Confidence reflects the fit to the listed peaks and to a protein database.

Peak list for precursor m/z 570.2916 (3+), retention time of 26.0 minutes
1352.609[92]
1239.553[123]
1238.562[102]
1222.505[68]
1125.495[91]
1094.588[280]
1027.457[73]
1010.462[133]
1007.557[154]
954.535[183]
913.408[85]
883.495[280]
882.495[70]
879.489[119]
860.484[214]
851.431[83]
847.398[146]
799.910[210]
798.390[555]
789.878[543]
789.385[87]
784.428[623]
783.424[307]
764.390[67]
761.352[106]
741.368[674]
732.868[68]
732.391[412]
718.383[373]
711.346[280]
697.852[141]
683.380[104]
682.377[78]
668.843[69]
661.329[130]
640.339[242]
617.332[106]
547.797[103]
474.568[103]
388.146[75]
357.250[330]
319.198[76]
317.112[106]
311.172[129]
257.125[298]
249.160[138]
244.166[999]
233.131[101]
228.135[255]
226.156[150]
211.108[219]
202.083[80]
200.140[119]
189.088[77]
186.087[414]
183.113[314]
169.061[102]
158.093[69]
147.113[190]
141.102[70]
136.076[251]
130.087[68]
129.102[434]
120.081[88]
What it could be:
1) LNSDNASFKYPDLPK	high
Modifications: none
Molecular formula: C77H117N19O25
Monoisotopic mass: 1707.8468 Da
Precursor error: +3.6 ppm
Explained intensity: 53%
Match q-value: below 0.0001
Order not fixed by the main ion series: N5-A6, Y10-D12
Interpreted peaks: 244.17 [y2] | 741.37 [y13++] | 798.39 [y14++] | 789.88 [y14-NH3++] | 129.10 [y1-H2O] | 732.39 [y6] | 357.25 [y3] | 1094.59 [y9] | 228.14 [b2] | 136.08 [imm(Y)] | 640.34 [y11++] | 211.11 [b2-NH3] | 860.48 [y7] | 147.11 [y1] | 1007.56 [y8] | 226.16 [y2-H2O] | 697.85 [y12++] | 200.14 [a2] | 317.11 [int(NSD)] | 547.80 [y9++] | 1352.61 [b12] | 120.08 [imm(F)] | 789.39 [y14-H2O++] | 202.08 [int(NS)] | 388.15 [int(SDNA)] | 130.09 [y1-NH3]
Looks chimeric with: ANAVTSYLTAK, 2+, precursor 569.81. Ions: 186.09 [b2] | 257.13 [b3] | 319.20 [y3] | 682.38 [y6] | 783.42 [y7] | 882.50 [y8]

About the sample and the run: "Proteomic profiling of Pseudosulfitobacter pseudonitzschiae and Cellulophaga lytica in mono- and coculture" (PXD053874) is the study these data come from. The study's record names Cellulophaga lytica and Pseudosulfitobacter pseudonitzschiae. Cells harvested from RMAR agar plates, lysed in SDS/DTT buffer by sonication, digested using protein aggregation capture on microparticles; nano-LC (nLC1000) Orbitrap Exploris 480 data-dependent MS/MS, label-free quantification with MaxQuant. For digestion, trypsin was used. The fragmentation method was HCD, and the measurements were made on Orbitrap Exploris 480.